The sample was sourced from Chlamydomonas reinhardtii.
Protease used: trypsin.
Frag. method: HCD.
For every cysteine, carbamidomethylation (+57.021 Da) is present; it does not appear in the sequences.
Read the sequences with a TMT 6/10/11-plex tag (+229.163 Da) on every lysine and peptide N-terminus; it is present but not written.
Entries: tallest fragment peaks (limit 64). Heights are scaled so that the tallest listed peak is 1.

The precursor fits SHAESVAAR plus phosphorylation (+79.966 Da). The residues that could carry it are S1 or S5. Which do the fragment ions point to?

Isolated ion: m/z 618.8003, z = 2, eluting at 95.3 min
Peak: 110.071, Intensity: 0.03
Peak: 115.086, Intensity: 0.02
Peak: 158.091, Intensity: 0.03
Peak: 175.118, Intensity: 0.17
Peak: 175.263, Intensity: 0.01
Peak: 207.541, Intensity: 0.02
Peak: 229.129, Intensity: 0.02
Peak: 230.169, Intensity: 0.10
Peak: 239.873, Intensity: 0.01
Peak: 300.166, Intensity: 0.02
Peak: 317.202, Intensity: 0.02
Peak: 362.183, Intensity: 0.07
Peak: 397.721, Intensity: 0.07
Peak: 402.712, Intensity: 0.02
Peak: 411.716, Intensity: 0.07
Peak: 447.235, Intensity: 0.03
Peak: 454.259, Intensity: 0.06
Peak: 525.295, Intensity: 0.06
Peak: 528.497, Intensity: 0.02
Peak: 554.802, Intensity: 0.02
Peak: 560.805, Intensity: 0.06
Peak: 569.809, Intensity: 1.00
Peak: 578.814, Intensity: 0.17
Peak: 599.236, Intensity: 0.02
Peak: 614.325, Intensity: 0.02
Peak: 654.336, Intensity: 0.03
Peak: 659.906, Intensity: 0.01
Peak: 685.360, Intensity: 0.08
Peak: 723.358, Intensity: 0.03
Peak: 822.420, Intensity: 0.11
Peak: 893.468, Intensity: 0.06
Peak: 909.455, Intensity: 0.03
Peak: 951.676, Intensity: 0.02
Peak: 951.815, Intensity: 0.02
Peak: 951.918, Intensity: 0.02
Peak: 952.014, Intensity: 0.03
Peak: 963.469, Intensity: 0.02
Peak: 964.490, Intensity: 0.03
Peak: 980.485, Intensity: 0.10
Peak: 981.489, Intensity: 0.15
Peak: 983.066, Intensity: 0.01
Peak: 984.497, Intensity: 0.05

Modification at S5 explains b2 at 454.259, b3 at 525.295 and b4 at 654.336; modification at S1 does not. The modification sits at S5, so the peptide is SHAES[Phospho]VAAR.

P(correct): 0.99
Fragment matches: 569.809 parent-H3PO4^2+ | 175.118 y1 | 822.420 b6-H3PO4 | 230.169 whole tag | 685.360 y7-H3PO4 | 362.183 b5-H3PO4^2+ | 411.716 b6-H3PO4^2+ | 454.259 b2 | 893.468 b7-H3PO4 | 525.295 b3 | 110.071 immonium H | 723.358 b5-H3PO4 | 447.235 b7-H3PO4^2+ | 158.091 y1-NH3 | 654.336 b4 | 317.202 b1 | 300.166 y3-NH3 | 229.129 y2-NH3 | 614.325 y6-H3PO4